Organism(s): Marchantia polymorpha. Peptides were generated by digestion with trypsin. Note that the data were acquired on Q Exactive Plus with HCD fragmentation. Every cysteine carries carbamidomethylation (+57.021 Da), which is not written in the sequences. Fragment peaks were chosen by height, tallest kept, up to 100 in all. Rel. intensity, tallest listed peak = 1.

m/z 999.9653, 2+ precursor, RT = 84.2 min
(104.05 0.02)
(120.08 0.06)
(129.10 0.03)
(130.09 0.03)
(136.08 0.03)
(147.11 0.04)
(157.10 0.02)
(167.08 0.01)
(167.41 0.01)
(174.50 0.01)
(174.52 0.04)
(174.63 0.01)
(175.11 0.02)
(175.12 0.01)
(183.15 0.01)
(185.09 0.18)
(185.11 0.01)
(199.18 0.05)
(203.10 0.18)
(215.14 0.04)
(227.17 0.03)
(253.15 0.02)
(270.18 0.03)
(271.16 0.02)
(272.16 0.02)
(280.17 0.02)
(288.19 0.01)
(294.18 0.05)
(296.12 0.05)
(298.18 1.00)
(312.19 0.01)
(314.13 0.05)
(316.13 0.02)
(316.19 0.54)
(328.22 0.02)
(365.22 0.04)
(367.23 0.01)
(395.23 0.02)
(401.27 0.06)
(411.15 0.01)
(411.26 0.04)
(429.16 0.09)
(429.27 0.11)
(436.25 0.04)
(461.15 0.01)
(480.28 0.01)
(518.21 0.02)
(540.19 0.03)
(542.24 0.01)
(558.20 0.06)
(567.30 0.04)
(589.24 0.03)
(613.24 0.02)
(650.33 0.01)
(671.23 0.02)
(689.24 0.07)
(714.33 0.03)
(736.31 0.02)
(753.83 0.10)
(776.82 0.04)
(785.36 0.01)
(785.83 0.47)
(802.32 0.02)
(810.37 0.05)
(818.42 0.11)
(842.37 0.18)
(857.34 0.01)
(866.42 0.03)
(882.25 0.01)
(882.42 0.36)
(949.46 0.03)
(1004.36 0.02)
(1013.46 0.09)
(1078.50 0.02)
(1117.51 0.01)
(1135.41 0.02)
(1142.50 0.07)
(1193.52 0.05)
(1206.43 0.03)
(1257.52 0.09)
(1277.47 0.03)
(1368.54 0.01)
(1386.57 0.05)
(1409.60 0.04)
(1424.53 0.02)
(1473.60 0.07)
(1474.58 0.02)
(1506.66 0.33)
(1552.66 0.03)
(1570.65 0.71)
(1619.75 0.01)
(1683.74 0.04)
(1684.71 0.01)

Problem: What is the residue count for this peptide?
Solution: 18 amino acid residues.

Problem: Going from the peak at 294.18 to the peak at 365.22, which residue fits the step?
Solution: Spacing 71.04 -> alanine (A), residue mass 71.04.

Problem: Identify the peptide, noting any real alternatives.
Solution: TTILPSEDEMPAM[Oxidation]MAAFK
ID confidence: 95%

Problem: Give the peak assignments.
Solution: {"104.05": "M immonium", "120.08": "F immonium", "129.10": "y1-H2O", "130.09": "y1-NH3", "147.11": "y1", "175.11": "a2", "185.09": "b2-H2O", "199.18": "int IL-CO", "203.10": "b2", "215.14": "int TI", "227.17": "int IL", "288.19": "a3", "294.18": "y2", "296.12": "int PSE-H2O", "298.18": "b3-H2O", "314.13": "int PSE", "316.19": "b3", "328.22": "int TIL", "365.22": "y3", "401.27": "a4", "411.26": "b4-H2O", "429.16": "int PSED", "429.27": "b4", "436.25": "y4", "461.15": "int SEDE", "518.21": "int PAM[Oxidation]MA", "558.20": "int PSEDE", "567.30": "y5", "589.24": "int PAM[Oxidation]MAA", "650.33": "y6-CH4SO", "689.24": "int PSEDEM", "714.33": "y6", "753.83": "y14-CH4SO²⁺", "776.82": "y14-H2O²⁺", "785.36": "y7", "785.83": "y14²⁺", "810.37": "y15-CH4SO²⁺", "818.42": "y8-CH4SO", "842.37": "y15²⁺", "882.42": "y8", "949.46": "y9-CH4SO", "1013.46": "y9", "1078.50": "y10-CH4SO", "1117.51": "b10", "1142.50": "y10", "1257.52": "y11", "1386.57": "y12", "1409.60": "y13-CH4SO", "1473.60": "y13", "1506.66": "y14-CH4SO", "1570.65": "y14", "1619.75": "y15-CH4SO", "1683.74": "y15"}